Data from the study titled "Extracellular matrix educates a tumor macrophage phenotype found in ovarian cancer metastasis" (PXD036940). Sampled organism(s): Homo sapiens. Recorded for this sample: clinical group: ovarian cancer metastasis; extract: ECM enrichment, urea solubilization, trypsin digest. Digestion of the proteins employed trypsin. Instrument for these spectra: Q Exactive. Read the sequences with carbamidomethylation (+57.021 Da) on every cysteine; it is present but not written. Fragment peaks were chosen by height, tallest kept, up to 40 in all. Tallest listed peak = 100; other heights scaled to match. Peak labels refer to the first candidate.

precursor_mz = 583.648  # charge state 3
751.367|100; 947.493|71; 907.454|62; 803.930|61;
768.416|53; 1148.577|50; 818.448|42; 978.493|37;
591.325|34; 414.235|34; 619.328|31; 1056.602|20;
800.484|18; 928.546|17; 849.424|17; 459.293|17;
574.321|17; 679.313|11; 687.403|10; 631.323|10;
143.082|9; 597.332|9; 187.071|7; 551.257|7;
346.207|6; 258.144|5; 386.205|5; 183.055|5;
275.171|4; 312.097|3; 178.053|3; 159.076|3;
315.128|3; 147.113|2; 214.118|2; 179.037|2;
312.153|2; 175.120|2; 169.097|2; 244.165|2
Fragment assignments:
ion	m/z
y1	147.113
y2	275.171
y3	346.207
y4	459.293
y5	574.321
y6	687.403
y7	800.484
y8	928.546
y9	1056.602
y10++	597.332
y14++	768.416
y15++	803.930
b2	143.082
b3	214.118
y2-NH3	258.144
Top candidate: AAAGGVEHQQLLDLAQK [near certain]
Modifications: none
Monoisotopic mass: 1747.9217 Da
Share of listed intensity explained: 32%
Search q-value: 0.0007
Protein: Cytochrome b-c1 complex subunit 1, mitochondrial (UQCRC1, P31930)
Protein positions: 232-248
Specificity: one end was not made by the enzyme
Residues whose order the peaks leave open: G4-E7